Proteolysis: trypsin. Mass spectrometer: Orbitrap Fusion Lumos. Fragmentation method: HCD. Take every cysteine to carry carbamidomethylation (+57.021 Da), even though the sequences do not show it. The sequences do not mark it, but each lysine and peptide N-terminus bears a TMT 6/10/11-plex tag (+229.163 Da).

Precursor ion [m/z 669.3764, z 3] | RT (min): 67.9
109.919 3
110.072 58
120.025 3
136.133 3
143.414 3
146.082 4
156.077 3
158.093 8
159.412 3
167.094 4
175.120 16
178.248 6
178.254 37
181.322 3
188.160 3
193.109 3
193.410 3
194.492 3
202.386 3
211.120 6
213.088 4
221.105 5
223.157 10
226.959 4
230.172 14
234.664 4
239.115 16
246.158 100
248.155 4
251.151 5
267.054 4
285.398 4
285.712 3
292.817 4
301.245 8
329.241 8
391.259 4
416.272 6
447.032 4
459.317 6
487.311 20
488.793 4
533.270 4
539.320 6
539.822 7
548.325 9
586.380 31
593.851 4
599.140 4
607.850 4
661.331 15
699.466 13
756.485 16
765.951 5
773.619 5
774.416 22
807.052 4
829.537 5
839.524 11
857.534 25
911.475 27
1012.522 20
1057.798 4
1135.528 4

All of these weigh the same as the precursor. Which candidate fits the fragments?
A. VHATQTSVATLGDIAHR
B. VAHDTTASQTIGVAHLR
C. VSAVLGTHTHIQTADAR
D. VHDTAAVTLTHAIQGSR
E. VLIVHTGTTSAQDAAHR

Answer: C
b and y ion matches: 2 for A, 3 for B, 15 for C, 2 for D and 2 for E.

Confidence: 99%
Annotation:
246.158  y2
110.072  imm H
586.380  b4
911.475  y8
857.534  b7
774.416  y7
1012.522  y9
487.311  b3
756.485  b6
175.120  y1
239.115  TH internal
661.331  y6
230.172  whole tag
699.466  b5
839.524  b7-H2O
223.157  HI-CO internal
548.325  b9^2
329.241  b1
301.245  a1
158.093  y1-NH3
539.822  b9-H2O^2 isotope
539.320  b9-H2O^2
459.317  a3
211.120  TH-CO internal
416.272  b2
829.537  a7
251.151  HI internal
221.105  TH-H2O internal
607.850  b10-H2O^2
488.793  b8-H2O^2
533.270  y5